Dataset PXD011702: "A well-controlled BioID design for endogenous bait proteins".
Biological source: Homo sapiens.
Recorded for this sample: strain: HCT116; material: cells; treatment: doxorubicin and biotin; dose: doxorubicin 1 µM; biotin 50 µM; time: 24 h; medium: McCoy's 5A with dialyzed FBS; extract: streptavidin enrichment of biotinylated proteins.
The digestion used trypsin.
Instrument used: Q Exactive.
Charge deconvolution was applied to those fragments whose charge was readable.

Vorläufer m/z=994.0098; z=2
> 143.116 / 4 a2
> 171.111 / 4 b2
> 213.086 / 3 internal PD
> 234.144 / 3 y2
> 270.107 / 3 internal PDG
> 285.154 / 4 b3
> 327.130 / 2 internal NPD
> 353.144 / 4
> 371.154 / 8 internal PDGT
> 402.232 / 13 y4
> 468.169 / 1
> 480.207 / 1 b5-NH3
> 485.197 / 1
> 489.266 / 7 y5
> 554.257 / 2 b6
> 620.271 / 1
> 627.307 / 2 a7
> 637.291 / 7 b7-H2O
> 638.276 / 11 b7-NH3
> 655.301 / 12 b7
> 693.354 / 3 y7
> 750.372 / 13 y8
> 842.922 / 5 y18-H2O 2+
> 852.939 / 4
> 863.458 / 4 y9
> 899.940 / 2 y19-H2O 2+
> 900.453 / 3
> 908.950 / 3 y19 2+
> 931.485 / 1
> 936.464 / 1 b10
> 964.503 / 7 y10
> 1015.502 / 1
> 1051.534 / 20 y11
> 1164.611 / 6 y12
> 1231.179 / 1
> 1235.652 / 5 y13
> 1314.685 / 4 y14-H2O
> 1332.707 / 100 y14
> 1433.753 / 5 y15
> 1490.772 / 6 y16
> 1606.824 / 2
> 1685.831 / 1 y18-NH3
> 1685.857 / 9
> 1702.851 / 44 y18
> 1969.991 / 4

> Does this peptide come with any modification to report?
No.

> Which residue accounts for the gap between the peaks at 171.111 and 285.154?
Observed 114.043, residue mass 114.043, matched to asparagine (N).

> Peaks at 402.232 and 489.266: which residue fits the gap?
For a gap of 87.034, the match is serine (S), with residue mass 87.032.

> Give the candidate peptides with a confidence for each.
1. GLNPDGTPALSTLGGFSPASK	99%

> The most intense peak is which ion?
Peak at m/z 1332.707, assigned y14: the last 14 residues (PALSTLGGFSPASK), charge 1+.

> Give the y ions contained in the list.
y2, y4, y5, y7, y8, y9, y10, y11, y12, y13, y14, y15, y16, y18 and y19.